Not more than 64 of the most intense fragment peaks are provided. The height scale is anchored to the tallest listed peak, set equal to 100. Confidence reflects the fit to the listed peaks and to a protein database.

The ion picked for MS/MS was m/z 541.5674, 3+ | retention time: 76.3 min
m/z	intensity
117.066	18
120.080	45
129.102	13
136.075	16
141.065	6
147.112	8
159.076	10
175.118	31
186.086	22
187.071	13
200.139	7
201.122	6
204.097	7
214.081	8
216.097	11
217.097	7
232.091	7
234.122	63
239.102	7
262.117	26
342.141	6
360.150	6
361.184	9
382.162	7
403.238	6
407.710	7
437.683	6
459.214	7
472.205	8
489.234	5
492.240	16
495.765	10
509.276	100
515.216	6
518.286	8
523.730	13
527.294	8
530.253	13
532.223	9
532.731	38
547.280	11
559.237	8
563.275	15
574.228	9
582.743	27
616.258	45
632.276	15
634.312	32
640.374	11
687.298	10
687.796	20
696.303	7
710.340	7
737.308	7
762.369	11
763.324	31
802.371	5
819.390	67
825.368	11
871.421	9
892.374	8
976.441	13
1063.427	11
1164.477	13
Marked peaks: 120.080 (F immonium), 616.258 (y5), 175.118 (y1), 763.324 (y6), 582.743 (y10(2+)), 687.796 (y12-NH3(2+)), 117.066 (a1), 632.276 (y11(2+)), 1164.477 (y10), 1063.427 (y9), 687.298 (y12-H2O(2+)), 532.223 (y9(2+)), 574.228 (y10-NH3(2+)), 559.237 (y4), 214.081 (b2-H2O), 472.205 (y3), 892.374 (y7), 204.097 (a2), 232.091 (b2), 382.162 (y6(2+)), 459.214 (b4), 696.303 (y12(2+)), 342.141 (b3-H2O), 360.150 (b3), 437.683 (y7-H2O(2+))
Candidates, best first:
  [Carbamidomethyl]-SSQVTGNEFGSC[Carbamidomethyl]HR | 0.65

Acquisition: Proteins were subjected to digestion with trypsin. The measurements used Q Exactive as the mass spectrometer and HCD for fragmentation.